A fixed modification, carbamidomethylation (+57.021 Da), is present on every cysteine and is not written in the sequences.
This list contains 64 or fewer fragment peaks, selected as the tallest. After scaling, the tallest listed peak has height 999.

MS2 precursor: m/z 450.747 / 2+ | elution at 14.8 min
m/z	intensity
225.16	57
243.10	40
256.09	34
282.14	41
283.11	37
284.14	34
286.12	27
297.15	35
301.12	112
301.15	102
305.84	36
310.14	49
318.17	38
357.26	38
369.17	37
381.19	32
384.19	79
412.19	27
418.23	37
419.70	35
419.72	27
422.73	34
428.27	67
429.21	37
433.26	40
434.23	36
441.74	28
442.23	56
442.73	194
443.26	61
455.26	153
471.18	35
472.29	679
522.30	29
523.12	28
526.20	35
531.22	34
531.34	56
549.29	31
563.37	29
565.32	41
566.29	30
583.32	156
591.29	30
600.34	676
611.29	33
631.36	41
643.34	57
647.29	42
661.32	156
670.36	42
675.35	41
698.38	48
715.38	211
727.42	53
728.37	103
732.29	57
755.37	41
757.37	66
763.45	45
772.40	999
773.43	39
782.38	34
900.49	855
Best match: KGDQPTVR
Reliability: high
Chemical formula: C37H65N13O13
Explained intensity: 62%
Bonds covered: 4 of 7
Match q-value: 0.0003
From protein: NAD-specific glutamate dehydrogenase GdhZ (gdhZ, A0A0H3C571)
Species: Caulobacter vibrioides
Order taken from the database: P5-R8
Assigned peaks: 301.15 b(3)+, 412.19 b(4)-NH3+, 429.21 b(4)+, 441.74 prec-H2O++, 442.23 prec-NH3++, 455.26 y(4)-NH3+, 472.29 y(4)+, 583.32 y(5)-NH3+, 600.34 y(5)+, 715.38 y(6)+, 755.37 y(7)-NH3+, 772.40 y(7)+, 900.49 prec+

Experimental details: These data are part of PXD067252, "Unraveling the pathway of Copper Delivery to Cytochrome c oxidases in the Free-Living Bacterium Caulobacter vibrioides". The sample is from Caulobacter vibrioides NA1000. The sample: strain: NA1000; material: whole cells. Digested with trypsin. The instrument in this experiment was timsTOF Pro.